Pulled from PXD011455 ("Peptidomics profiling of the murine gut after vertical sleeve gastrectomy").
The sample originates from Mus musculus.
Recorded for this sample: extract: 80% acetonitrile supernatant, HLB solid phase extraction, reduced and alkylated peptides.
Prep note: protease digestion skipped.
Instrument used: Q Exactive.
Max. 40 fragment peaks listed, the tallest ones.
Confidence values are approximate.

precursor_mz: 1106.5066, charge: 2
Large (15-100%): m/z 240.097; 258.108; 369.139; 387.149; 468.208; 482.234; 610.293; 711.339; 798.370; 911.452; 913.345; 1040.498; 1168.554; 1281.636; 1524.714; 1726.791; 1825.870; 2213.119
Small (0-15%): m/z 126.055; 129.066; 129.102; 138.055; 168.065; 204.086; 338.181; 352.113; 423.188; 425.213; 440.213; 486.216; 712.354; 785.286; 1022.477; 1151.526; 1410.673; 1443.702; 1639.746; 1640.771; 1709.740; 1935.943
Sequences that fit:
#1 EQEVSDNELQELSTQGSRY: 99%
Formula: C90H142N26O39; Theoretical neutral mass: 2210.9927 Da; Precursor error: +2.7 ppm; Observed mass: 2210.999 Da; Order not shown by the fragments: E1-Q2, R18-Y19
Peak annotations: 338.181 (y2), 425.213 (y3), 482.234 (y4), 610.293 (y5), 711.339 (y6), 798.370 (y7), 911.452 (y8), 1040.498 (y9), 1168.554 (y10), 1281.636 (y11), 1410.673 (y12), 1524.714 (y13), 1639.746 (y14), 1726.791 (y15), 258.108 (b2), 387.149 (b3), 486.216 (b4), 1022.477 (y9-H2O), 1151.526 (y10-NH3), 1709.740 (y15-NH3), 240.097 (b2-H2O), 369.139 (b3-H2O), 468.208 (b4-H2O), 785.286 (b7-NH3), 913.345 (b8-H2O)